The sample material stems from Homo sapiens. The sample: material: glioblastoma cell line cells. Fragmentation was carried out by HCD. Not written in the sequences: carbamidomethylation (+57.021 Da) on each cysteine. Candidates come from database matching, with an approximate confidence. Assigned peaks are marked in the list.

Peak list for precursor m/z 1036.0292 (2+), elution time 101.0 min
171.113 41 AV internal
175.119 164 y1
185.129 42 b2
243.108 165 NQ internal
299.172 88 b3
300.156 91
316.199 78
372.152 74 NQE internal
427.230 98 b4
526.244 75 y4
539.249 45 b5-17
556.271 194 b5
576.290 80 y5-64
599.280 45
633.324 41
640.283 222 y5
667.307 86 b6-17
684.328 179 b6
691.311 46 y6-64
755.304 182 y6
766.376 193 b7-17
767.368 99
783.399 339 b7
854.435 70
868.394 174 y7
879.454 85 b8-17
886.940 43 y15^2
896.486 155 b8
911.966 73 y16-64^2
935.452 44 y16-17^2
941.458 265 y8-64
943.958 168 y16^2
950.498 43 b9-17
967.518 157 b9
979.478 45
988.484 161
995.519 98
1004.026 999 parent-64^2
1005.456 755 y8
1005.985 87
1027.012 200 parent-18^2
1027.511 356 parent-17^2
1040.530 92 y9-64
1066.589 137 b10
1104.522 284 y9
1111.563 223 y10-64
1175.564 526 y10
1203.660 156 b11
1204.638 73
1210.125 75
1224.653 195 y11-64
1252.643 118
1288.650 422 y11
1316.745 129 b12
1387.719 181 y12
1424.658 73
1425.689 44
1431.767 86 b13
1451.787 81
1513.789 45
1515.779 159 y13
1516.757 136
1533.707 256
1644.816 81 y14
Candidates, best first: {"ALNQEQVIAVHIDNGFM[Oxidation]R": "99%"}
Modifications: oxidation on M17 | Theoretical neutral mass: 2070.0317 Da | Error: +5.9 ppm | Matched intensity: 83% | Cleavages seen: 14 of 17 | Precursor neutral mass: 2070.044 Da | Residues the ladder does not order: A1-L2, G15-M17